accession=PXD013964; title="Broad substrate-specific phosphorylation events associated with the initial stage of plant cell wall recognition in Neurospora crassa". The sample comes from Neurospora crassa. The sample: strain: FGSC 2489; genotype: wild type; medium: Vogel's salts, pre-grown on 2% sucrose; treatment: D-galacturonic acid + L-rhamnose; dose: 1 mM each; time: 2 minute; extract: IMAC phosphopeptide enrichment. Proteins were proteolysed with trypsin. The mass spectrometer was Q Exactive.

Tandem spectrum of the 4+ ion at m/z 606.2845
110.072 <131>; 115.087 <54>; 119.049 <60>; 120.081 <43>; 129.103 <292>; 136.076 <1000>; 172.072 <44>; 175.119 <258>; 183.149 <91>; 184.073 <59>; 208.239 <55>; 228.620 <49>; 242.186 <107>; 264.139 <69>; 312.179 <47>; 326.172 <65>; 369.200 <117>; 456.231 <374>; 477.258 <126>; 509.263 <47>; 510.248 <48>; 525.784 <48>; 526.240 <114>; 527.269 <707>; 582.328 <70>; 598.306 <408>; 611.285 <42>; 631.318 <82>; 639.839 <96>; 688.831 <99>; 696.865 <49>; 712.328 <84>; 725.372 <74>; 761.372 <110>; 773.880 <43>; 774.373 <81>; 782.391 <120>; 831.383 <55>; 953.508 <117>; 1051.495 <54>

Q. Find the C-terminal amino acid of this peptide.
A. It is arginine (R).

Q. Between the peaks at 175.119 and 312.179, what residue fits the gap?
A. Peak-to-peak difference 137.060; matches histidine (H), residue mass 137.059.

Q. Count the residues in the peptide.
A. Residues: 21.

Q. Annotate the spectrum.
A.
175.119 y(1)
312.179 y(2)
369.200 y(3)
456.231 y(4)
228.620 y(4) 2+
527.269 y(5)
264.139 y(5) 2+
598.306 y(6)
761.372 y(7)
242.186 b(2)
1051.495 b(8)
526.240 b(8) 2+
631.318 b(10) 2+
688.831 b(11) 2+
774.373 b(13) 2+
831.383 b(14) 2+
509.263 y(5)-H2O
510.248 y(5)-NH3
953.508 b(8)-H3PO4
477.258 b(8)-H3PO4 2+
525.784 b(9)-H3PO4 2+
582.328 b(10)-H3PO4 2+
639.839 b(11)-H3PO4 2+
696.865 b(12)-H3PO4 2+
725.372 b(13)-H3PO4 2+
782.391 b(14)-H3PO4 2+
172.072 int(NG)
326.172 int(DPL)
611.285 int(PLDNGN)
110.072 immonium H
136.076 immonium Y

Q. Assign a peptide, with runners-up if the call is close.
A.
1) KLS[+79.9663]LEREDPLDNGNYAASGHR	99%